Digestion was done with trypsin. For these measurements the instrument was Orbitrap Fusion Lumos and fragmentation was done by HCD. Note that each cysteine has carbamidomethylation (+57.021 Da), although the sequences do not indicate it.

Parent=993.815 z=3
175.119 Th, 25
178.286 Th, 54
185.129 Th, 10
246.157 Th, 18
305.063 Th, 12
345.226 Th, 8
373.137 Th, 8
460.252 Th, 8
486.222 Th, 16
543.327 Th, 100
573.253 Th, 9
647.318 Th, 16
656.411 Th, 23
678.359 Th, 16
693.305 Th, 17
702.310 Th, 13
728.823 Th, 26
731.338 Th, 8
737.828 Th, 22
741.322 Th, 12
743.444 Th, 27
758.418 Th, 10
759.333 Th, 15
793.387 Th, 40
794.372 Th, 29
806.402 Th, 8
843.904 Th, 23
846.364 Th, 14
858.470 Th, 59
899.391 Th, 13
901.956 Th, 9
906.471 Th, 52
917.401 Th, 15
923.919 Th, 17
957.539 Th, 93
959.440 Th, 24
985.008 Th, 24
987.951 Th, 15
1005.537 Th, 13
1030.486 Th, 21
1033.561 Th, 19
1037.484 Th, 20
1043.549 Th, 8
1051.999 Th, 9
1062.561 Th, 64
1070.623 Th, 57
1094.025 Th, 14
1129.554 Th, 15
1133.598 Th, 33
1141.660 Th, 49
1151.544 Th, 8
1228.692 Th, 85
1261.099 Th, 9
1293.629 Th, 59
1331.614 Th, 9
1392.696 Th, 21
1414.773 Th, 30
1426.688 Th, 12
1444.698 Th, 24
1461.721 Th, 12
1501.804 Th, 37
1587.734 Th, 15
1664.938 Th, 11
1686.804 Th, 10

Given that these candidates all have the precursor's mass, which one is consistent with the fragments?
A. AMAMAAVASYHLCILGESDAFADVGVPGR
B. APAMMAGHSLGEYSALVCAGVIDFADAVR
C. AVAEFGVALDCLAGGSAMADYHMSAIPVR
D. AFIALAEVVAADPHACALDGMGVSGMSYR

B. The matched b and y ions number 1 for A, 25 for B, 4 for C and 1 for D.

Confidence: 0.98
Fragment assignments:
1062.561 y10
1293.629 y12
906.471 y8
793.387 y7
1133.598 y11
794.372 b16^2
728.823 b15-H2O^2
175.119 y1
959.440 b19^2
843.904 b17^2
737.828 b15^2
1392.696 y13
1037.484 b21^2
923.919 b18^2
693.305 b14-H2O^2
647.318 y12^2
678.359 y6
987.951 b20^2
1587.734 b16
1094.025 b22^2
1005.537 y9
702.310 b14^2
1686.804 b17
573.253 b6
1151.544 b23^2
345.226 y3
460.252 y4